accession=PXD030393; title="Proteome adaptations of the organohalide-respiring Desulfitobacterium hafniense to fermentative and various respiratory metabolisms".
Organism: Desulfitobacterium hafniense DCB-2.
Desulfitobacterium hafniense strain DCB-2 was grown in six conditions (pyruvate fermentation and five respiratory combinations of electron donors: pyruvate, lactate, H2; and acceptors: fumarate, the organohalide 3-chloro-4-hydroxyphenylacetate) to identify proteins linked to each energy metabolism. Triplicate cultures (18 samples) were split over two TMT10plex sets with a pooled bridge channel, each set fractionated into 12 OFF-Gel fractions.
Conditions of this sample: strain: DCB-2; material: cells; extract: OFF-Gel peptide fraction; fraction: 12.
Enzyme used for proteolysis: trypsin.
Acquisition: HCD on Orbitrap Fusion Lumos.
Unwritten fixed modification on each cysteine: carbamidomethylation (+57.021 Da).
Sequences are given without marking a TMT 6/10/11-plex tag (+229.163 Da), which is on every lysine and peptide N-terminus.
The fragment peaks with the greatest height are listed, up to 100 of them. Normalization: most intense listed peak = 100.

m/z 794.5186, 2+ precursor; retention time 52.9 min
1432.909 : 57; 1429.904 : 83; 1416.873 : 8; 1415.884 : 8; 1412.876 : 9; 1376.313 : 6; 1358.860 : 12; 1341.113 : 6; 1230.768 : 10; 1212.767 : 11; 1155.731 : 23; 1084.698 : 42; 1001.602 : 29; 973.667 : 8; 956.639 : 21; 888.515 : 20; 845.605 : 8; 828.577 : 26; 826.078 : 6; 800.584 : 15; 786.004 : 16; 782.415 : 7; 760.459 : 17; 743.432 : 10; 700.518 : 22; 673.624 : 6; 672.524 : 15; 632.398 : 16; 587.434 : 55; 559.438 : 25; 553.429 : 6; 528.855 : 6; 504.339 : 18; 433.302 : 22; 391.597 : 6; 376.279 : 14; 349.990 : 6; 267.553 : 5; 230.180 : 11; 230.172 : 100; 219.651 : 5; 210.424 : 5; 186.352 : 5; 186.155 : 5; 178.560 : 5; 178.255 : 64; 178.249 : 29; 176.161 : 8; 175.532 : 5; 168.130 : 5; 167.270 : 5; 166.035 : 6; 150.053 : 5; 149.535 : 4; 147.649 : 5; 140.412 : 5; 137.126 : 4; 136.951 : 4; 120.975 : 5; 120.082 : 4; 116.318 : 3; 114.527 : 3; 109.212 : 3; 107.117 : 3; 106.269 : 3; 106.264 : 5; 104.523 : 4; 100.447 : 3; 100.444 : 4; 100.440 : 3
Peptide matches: {"KIQQQAGK": "firm"}
Theoretical neutral mass: 1587.0077 Da
Mass error: +9.4 ppm
Intensity explained: 51%
Bonds covered: 7 of 7
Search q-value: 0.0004
Taxon: Desulfitobacterium hafniense
Marked peaks: 230.17 is tag ion | 376.28 is y1 | 433.30 is y2 | 504.34 is y3 | 559.44 is a1 | 587.43 is b1 | 632.40 is y4 | 672.52 is a2 | 700.52 is b2 | 743.43 is y5-NH3 | 760.46 is y5 | 786.00 is prec-NH3 2+ | 800.58 is a3 | 828.58 is b3 | 888.52 is y6 | 956.64 is b4 | 1001.60 is y7 | 1084.70 is b5 | 1155.73 is b6 | 1212.77 is b7